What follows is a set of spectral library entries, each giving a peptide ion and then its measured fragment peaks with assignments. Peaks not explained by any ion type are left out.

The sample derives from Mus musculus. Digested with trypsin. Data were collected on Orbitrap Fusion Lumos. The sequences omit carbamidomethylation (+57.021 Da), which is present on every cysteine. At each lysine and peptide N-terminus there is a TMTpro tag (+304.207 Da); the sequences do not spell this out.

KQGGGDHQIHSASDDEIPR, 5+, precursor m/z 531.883
101.072,9% "immonium Q";
102.056,20% "immonium E";
110.072,100% "immonium H";
175.120,25% "y1";
255.148,25% "y2-17";
272.172,56% "y2";
305.214,10% "whole tag";
369.267,16% "b1(2+)";
385.258,26% "y3";
430.255,9% "b7(3+)";
472.937,26% "b8(3+)";
514.301,21% "y4";
576.342,37% "b6(2+)";
629.329,16% "y5";
644.872,21% "b7(2+)";
708.900,23% "b8(2+)";
744.355,14% "y6";
765.442,16% "b9(2+)";
831.390,15% "y7";
989.462,11% "y9"
Certainty: high, 99%

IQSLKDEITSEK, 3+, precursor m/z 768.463
101.071,14% "immonium Q";
102.055,14% "immonium E";
305.216,88% "whole tag";
390.305,37% "a1";
418.300,81% "b1";
451.323,100% "y1";
546.359,37% "b2";
580.369,31% "y2";
605.392,11% "a3";
633.400,33% "b3";
647.407,36% "b6(2+)";
667.396,49% "y3";
711.929,42% "b7(2+)";
718.476,11% "a4";
728.463,11% "b4-18";
746.479,30% "b4";
779.450,13% "y8(2+)";
818.990,12% "b9(2+)";
881.533,23% "y5";
943.540,11% "y11(2+)";
1010.575,33% "y6";
1125.599,24% "y7"
Certainty: high, 99%

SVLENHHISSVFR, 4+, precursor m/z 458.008
102.055,6% "immonium E";
110.072,100% "immonium H";
120.081,15% "immonium F";
158.093,10% "y1-17";
175.120,32% "y1";
252.110,7% "int. NH";
275.126,5% "int. HH";
305.163,11% "y2-17";
305.216,16% "whole tag";
322.188,11% "y2";
363.145,7% "int. ENH-18";
364.254,16% "a1";
381.157,11% "int. ENH";
392.249,93% "b1";
421.262,7% "y3";
423.236,13% "y7(2+)";
463.322,18% "a2";
473.312,7% "b2-18";
491.317,49% "b2";
491.761,6% "y8(2+)";
508.292,18% "y4";
595.322,59% "y5";
613.312,6% "y10(2+)";
690.391,7% "y6-18";
708.407,55% "y6";
845.464,43% "y7"
Certainty: high, 99%

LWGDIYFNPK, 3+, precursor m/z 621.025
120.081,100% "immonium F";
136.076,69% "immonium Y";
159.092,8% "immonium W";
274.693,14% "y2(2+)";
305.216,25% "whole tag";
390.307,7% "a1";
418.301,28% "b1";
451.323,61% "y1";
548.377,50% "y2";
604.379,12% "b2";
662.416,8% "y3";
776.430,98% "b4";
889.514,36% "b5";
1052.590,10% "b6"
Certainty: high, 99%

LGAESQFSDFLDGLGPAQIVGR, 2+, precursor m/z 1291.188
175.120,11% "y1";
232.141,9% "y2";
297.157,6% "int. PAQ";
305.216,13% "whole tag";
331.213,5% "y3";
390.307,15% "a1";
418.300,27% "b1";
475.324,12% "b2";
518.363,4% "a3";
546.358,13% "b3";
572.359,5% "y5";
675.398,19% "b4";
740.449,8% "y7";
762.438,10% "b5";
780.443,4% "y8-17";
797.466,19% "y8";
890.492,10% "b6";
967.574,100% "y10";
1037.561,5% "b7";
1082.594,5% "y11";
1239.619,7% "b9";
1342.761,15% "y13";
1343.760,24% "y13+i"
Certainty: high, 99%